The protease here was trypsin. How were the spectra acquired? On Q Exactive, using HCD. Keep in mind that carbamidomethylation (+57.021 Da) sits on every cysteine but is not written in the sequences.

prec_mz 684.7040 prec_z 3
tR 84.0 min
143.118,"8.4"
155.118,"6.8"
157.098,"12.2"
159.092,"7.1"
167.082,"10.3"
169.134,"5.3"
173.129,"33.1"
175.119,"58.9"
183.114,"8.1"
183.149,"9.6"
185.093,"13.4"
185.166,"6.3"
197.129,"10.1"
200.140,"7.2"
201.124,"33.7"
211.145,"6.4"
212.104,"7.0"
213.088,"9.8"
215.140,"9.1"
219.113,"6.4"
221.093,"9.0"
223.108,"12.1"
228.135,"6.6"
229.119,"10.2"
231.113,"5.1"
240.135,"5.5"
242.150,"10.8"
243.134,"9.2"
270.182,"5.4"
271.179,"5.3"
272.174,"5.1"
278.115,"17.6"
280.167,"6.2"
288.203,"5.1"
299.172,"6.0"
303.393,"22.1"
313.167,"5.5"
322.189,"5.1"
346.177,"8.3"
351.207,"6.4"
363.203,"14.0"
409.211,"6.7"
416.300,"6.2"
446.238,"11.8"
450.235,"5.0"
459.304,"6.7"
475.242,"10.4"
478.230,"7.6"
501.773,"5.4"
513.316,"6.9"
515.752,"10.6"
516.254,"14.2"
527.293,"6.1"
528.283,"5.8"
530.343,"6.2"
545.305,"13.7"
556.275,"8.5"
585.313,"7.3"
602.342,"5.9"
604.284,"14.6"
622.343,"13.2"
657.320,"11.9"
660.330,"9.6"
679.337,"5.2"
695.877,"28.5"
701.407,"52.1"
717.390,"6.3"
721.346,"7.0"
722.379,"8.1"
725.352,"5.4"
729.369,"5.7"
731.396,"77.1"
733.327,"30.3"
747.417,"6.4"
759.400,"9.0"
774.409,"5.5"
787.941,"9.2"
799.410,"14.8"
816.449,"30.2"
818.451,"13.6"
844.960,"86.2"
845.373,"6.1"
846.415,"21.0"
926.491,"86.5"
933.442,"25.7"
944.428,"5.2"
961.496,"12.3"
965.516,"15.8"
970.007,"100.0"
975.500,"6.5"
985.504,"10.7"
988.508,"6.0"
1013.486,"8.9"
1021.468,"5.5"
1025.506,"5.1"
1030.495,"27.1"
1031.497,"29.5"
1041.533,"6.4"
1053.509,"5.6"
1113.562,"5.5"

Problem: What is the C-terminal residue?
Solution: Arginine, i.e. R.

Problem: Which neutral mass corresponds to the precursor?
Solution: With 1.00728 as the proton mass, (m/z − 1.00728) × 3 = 2051.090 Da.

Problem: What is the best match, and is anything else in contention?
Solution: ISYGGIAFLQSVDVSPSRR (confidence 0.99)

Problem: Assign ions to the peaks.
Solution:
| m/z | ion |
|---|---|
| 175.119 | y(1)+ +R |
| 602.342 | y(5)+ |
| 701.407 | y(6)+ +V |
| 351.207 | y(6)++ |
| 501.773 | y(9)++ +SVD |
| 622.343 | y(11)++ +LQ |
| 695.877 | y(12)++ +F |
| 731.396 | y(13)++ +A |
| 787.941 | y(14)++ +I |
| 816.449 | y(15)++ +G |
| 844.960 | y(16)++ +G |
| 926.491 | y(17)++ +Y |
| 970.007 | y(18)++ +S |
| 201.124 | b(2)+ +IS |
| 478.230 | b(5)+ +YGG |
| 585.313 | y(5)-NH3+ |
| 799.410 | y(7)-NH3+ |
| 985.504 | y(9)-NH3+ |
| 1113.562 | y(10)-NH3+ |
| 961.496 | y(18)-NH3++ |
| 183.114 | b(2)-H2O+ |
| 346.177 | b(3)-H2O+ |
| 173.129 | a(2)+ |
| 450.235 | a(5)+ |
| 157.098 | internal-SP-CO |
| 167.082 | internal-SP-H2O |
| 185.093 | internal-SP |
| 219.113 | internal-AF |
| 221.093 | internal-YG |
| 228.135 | internal-GGI |
| 242.150 | internal-LQ |
| 278.115 | internal-YGG |
| 299.172 | internal-GGIA |

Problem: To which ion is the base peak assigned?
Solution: m/z 970.007 is y(18)++: the last 18 residues (SYGGIAFLQSVDVSPSRR), charge 2+.

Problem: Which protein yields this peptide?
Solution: Small ribosomal subunit protein uS7 (rps7, Q6LXI3), residues 111 to 129.